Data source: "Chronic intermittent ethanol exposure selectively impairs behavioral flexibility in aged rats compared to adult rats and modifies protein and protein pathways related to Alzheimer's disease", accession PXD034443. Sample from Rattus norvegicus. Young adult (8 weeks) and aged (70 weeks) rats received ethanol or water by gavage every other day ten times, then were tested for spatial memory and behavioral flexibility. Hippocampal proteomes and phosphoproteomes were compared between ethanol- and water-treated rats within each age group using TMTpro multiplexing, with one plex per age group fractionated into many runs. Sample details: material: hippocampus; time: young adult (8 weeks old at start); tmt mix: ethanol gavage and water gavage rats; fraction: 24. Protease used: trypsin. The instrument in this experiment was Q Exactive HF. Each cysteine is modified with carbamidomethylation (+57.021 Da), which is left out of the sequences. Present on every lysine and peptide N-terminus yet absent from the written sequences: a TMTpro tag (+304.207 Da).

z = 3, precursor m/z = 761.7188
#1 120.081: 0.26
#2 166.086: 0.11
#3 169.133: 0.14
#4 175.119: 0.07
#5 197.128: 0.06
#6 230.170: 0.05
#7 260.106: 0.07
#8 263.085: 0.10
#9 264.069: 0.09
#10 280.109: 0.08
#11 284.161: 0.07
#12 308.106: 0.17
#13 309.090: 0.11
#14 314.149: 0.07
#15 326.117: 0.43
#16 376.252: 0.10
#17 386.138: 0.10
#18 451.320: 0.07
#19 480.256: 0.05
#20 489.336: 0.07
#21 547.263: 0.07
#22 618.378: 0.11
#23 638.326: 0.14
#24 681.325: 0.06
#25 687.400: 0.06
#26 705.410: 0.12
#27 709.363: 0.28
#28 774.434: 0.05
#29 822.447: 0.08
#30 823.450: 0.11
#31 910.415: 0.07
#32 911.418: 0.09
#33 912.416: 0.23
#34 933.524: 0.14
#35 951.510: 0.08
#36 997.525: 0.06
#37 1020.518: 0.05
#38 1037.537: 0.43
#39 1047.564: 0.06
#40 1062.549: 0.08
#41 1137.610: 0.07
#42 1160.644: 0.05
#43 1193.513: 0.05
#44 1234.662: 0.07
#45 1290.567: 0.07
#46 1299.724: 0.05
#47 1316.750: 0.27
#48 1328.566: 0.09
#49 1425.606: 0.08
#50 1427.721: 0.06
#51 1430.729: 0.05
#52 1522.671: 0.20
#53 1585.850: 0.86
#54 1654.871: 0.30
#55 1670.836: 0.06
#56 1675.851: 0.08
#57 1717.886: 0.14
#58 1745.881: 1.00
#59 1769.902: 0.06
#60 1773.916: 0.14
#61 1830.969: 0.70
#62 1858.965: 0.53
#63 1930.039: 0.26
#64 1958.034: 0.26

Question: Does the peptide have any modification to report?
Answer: Nope.

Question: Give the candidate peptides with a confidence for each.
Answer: ALESLDNLRPGDCIVCF (secure)

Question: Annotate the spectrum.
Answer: 120.081: immonium F, 166.086: y1, 260.106: internal VC, 308.106: y2-H2O, 326.117: y2, 376.252: b1, 489.336: b2, 618.378: b3, 687.400: b4-H2O, 705.410: b4, 933.524: b6, 1047.564: b7, 1160.644: b8, 1299.724: b9-NH3, 1316.750: b9, 1585.850: b12, 1717.886: a13, 1745.881: b13, 1830.969: a14, 1858.965: b14, 1930.039: a15, 1958.034: b15

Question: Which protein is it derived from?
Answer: ATP-dependent RNA helicase SUPV3L1, mitochondrial (Supv3l1, Q5EBA1), residues 357 to 373.

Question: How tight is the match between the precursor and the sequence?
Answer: Against the calculated m/z of 761.7193, the error is -0.6 ppm.